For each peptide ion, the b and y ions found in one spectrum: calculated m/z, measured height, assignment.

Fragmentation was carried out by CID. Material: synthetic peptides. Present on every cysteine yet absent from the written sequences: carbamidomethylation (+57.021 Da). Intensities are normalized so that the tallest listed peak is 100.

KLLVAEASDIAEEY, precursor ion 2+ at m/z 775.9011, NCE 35
311.124:8 [y2],
355.270:3 [b3],
440.166:4 [y3],
454.339:15 [b4],
511.203:10 [y4],
520.803:2 [b10^2],
525.376:10 [b5],
556.322:5 [b11^2],
620.843:16 [b12^2],
624.288:4 [y5],
654.419:21 [b6],
685.364:100 [b13^2],
725.456:16 [b7],
739.314:4 [y6],
812.488:8 [b8],
826.346:6 [y7],
897.384:11 [y8],
927.515:9 [b9],
1026.426:7 [y9],
1040.599:52 [b10],
1097.463:11 [y10],
1111.636:39 [b11],
1196.532:5 [y11],
1240.678:49 [b12],
1309.616:2 [y12],
1369.721:5 [b13]

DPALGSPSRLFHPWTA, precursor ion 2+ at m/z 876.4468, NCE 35
284.124:6 [b3],
474.235:15 [y4],
541.262:1 [b6],
611.294:2 [y5],
639.833:5 [b12^2],
678.346:1 [y12^2],
688.359:4 [b13^2],
734.888:2 [y13^2],
758.362:2 [y6],
770.407:3 [y14^2],
781.399:12 [b14^2],
818.933:100 [y15^2],
831.923:9 [b15^2],
994.532:2 [b10],
1027.547:2 [y8],
1141.600:10 [b11],
1211.632:6 [y10],
1278.659:44 [b12],
1298.664:1 [y11],
1355.686:4 [y12]

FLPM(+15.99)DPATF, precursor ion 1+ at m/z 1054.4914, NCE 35
435.224:6 [y4],
550.251:2 [y5],
620.275:5 [b5],
788.365:4 [b7],
794.339:100 [y7],
889.412:22 [b8],
907.423:1 [y8]

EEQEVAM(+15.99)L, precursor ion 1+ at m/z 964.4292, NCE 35
350.174:7 [y3],
387.151:3 [b3],
449.243:9 [y4],
516.194:6 [b4],
578.285:5 [y5],
615.262:41 [b5],
686.299:64 [b6],
706.344:18 [y6],
833.335:100 [b7],
835.387:3 [y7]

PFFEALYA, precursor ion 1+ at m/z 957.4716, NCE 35
392.197:4 [b3],
437.239:5 [y4],
521.239:14 [b4],
592.277:28 [b5],
705.361:83 [b6],
713.350:1 [y6],
868.424:100 [b7]

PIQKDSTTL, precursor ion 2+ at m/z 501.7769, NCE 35
211.144:28 [b2],
233.150:10 [y2],
234.152:1 [b4^2],
334.197:2 [y3],
339.203:18 [b3],
385.706:3 [b7^2],
396.709:7 [y7^2],
421.229:3 [y4],
436.230:22 [b8^2],
453.251:6 [y8^2],
467.298:4 [b4],
582.325:7 [b5],
664.351:22 [y6],
669.357:4 [b6],
770.404:17 [b7],
792.410:100 [y7],
871.452:11 [b8],
905.494:10 [y8]

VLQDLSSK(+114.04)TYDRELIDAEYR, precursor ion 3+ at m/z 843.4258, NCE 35
327.148:1 [y5^2],
338.182:14 [y2],
341.218:5 [b3],
440.232:2 [y7^2],
456.245:8 [b4],
467.225:2 [y3],
504.753:2 [y8^2],
538.262:30 [y4],
569.329:8 [b5],
582.804:12 [y9^2],
625.325:1 [b10^2],
640.318:10 [y10^2],
653.289:18 [y5],
656.361:5 [b6],
721.849:12 [y11^2],
743.393:6 [b7],
760.889:12 [b12^2],
772.373:60 [y12^2],
825.410:40 [b13^2],
879.457:6 [y7],
881.952:19 [b14^2],
893.442:18 [y13^2],
936.958:23 [y14^2],
938.494:13 [b15^2],
980.474:100 [y15^2],
985.531:5 [b8],
996.008:11 [b16^2],
1008.500:5 [y8],
1031.526:5 [b17^2],
1037.016:45 [y16^2],
1086.579:6 [b9],
1094.529:94 [y17^2],
1096.047:37 [b18^2],
1158.559:36 [y18^2],
1164.601:3 [y9],
1177.579:4 [b19^2],
1215.101:2 [y19^2],
1249.642:4 [b10],
1364.669:2 [b11]

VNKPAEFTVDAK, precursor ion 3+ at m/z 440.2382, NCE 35
147.113:3 [y1],
214.119:10 [b2],
216.626:3 [y4^2],
218.150:51 [y2],
255.655:1 [b5^2],
267.150:9 [y5^2],
320.177:17 [b6^2],
333.177:13 [y3],
340.684:28 [y6^2],
342.214:5 [b3],
393.711:27 [b7^2],
405.206:10 [y7^2],
432.245:57 [y4],
444.235:2 [b8^2],
489.251:18 [y9^2],
493.769:15 [b9^2],
510.303:28 [b5],
533.293:60 [y5],
551.282:83 [b10^2],
553.298:100 [y10^2],
586.801:11 [b11^2],
610.320:83 [y11^2],
639.346:22 [b6],
680.361:27 [y6],
786.414:7 [b7],
809.404:2 [y7],
977.494:4 [y9]